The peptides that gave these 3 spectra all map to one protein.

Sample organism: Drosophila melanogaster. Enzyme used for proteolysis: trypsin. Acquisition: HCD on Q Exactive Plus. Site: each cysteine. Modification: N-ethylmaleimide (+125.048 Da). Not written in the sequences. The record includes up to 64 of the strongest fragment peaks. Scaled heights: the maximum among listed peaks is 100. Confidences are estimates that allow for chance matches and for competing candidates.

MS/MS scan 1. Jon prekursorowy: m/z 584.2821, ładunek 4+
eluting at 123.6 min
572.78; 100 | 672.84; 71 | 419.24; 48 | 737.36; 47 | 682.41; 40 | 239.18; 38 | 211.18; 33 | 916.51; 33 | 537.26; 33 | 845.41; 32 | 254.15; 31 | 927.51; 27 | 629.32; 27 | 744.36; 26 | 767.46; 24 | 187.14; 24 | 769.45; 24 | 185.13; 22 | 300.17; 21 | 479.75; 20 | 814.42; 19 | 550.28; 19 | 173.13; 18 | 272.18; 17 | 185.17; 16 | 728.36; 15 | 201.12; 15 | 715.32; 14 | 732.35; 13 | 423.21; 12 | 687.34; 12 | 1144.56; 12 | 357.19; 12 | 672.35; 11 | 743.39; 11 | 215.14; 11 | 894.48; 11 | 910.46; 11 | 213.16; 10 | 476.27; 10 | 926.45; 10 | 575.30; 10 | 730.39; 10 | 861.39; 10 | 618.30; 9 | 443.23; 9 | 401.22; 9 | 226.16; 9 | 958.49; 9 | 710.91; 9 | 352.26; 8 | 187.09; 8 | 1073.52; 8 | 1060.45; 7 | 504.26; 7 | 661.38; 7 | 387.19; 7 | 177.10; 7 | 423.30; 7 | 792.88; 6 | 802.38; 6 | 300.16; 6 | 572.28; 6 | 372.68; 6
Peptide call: LWGFNNEESIADITGHMPHR[+10.0083]
Probability correct: 99%
Peak annotations: 572.78 (y10²⁺), 672.84 (y12²⁺), 419.24 (y3), 737.36 (y13²⁺), 537.26 (y9²⁺), 845.41 (y7), 629.32 (y11²⁺), 744.36 (y6), 187.14 (int IT-CO), 185.13 (y1), 300.17 (b2), 479.75 (y8²⁺), 550.28 (y4), 173.13 (int SI-CO), 272.18 (a2), 728.36 (y13-H2O²⁺), 201.12 (int SI), 715.32 (b6-NH3), 732.35 (b6), 423.21 (y7²⁺), 687.34 (y5), 1144.56 (y10), 357.19 (b3), 215.14 (int IT), 476.27 (a4), 861.39 (b7), 618.30 (b5), 958.49 (y8), 1073.52 (y9), 1060.45 (b9-NH3), 504.26 (b4), 387.19 (int SIAD), 792.88 (y14-H2O²⁺), 300.16 (int IAD), 372.68 (y6²⁺)

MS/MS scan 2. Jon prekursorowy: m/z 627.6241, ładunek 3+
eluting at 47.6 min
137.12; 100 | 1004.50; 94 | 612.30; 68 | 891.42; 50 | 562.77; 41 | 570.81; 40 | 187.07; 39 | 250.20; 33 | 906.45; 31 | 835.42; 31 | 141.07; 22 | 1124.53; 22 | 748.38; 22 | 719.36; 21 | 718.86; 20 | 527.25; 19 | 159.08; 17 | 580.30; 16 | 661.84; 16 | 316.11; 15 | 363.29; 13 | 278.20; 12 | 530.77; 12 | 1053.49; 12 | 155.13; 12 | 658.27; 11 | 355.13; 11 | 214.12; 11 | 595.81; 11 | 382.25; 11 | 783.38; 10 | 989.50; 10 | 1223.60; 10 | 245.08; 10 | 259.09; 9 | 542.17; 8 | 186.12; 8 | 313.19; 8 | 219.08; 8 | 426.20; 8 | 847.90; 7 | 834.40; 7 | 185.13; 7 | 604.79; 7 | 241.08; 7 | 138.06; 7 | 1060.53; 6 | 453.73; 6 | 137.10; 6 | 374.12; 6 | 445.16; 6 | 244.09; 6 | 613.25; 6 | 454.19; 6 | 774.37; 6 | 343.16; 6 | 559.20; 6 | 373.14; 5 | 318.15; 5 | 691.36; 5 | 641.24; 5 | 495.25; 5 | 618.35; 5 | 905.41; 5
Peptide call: ADEENVVAM[+15.9949]ASGGHDGAVK[+8.0142]
Probability correct: 99%
Peak annotations: 137.12 (y1-H2O), 612.30 (y13²⁺), 562.77 (y12²⁺), 187.07 (b2), 906.45 (y10), 835.42 (y9), 1124.53 (y12), 748.38 (y8), 719.36 (y15²⁺ 13C), 718.86 (y15²⁺), 527.25 (y11²⁺), 159.08 (a2), 580.30 (y13-CH4SO²⁺), 661.84 (y14²⁺), 316.11 (b3), 530.77 (y12-CH4SO²⁺), 1053.49 (y11), 155.13 (y1), 658.27 (b6), 355.13 (int EEN-H2O), 214.12 (int NV), 382.25 (y4), 783.38 (y16²⁺), 989.50 (y11-CH4SO), 1223.60 (y13), 245.08 (int DE), 259.09 (int EE), 542.17 (b5-NH3), 186.12 (int NV-CO), 313.19 (int NVV), 219.08 (int AM[+15.9949]), 847.90 (y17²⁺), 241.08 (int EE-H2O), 1060.53 (y12-CH4SO), 453.73 (y10²⁺), 374.12 (int DEE), 445.16 (b4), 244.09 (int EN), 774.37 (y16-H2O²⁺), 343.16 (int ENV), 559.20 (b5), 373.14 (int EEN), 318.15 (int VAM[+15.9949]), 691.36 (y7), 641.24 (b6-NH3), 495.25 (y11-CH4SO²⁺), 905.41 (y18²⁺)

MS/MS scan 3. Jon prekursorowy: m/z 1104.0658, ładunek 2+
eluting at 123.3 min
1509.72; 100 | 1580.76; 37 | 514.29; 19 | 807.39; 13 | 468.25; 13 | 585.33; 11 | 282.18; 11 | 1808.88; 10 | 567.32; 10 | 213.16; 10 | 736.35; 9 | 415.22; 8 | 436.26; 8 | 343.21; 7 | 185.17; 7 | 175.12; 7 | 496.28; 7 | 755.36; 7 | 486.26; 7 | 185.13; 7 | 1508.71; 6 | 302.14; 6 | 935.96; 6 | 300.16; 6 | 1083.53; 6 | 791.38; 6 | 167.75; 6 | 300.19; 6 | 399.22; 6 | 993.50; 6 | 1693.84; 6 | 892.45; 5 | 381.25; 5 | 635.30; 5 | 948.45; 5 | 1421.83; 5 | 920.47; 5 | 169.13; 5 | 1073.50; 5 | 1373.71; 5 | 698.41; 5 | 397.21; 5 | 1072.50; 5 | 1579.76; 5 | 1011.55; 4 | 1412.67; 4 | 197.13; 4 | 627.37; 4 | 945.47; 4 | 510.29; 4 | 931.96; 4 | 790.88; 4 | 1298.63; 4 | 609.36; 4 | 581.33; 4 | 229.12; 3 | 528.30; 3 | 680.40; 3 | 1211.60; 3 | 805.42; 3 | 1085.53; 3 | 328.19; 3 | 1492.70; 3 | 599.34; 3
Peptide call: VISVDIAPNSQYIATTSFDR[+10.0083]
Probability correct: 99%
Peak annotations: 1509.72 (y13), 1580.76 (y14), 514.29 (b5), 807.39 (y7), 282.18 (b3-H2O), 1808.88 (y16), 213.16 (b2), 736.35 (y6), 415.22 (int ISVD), 185.17 (a2), 496.28 (b5-H2O), 755.36 (y13²⁺), 185.13 (y1), 302.14 (int SVD), 300.16 (y2), 1083.53 (y9), 791.38 (y14²⁺ 13C), 300.19 (b3), 399.22 (int VDIA), 1693.84 (y15), 381.25 (b4-H2O), 635.30 (y5), 920.47 (y8), 698.41 (b7), 397.21 (int DIAP), 1412.67 (y12), 627.37 (b6), 945.47 (y17-H2O²⁺), 790.88 (y14²⁺), 1298.63 (y11), 609.36 (b6-H2O), 229.12 (int DI), 680.40 (b7-H2O), 1211.60 (y10), 328.19 (int VDI), 1492.70 (y13-NH3)

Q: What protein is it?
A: SD09427p (U4-U6-60K, Q9VVI0).

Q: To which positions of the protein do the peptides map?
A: ADEENVVAMASGGHDGAVK (317-335), LWGFNNEESIADITGHMPHR (336-355), VISVDIAPNSQYIATTSFDR (525-544).

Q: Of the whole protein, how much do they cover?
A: A total of 59 of 553 residues (11%).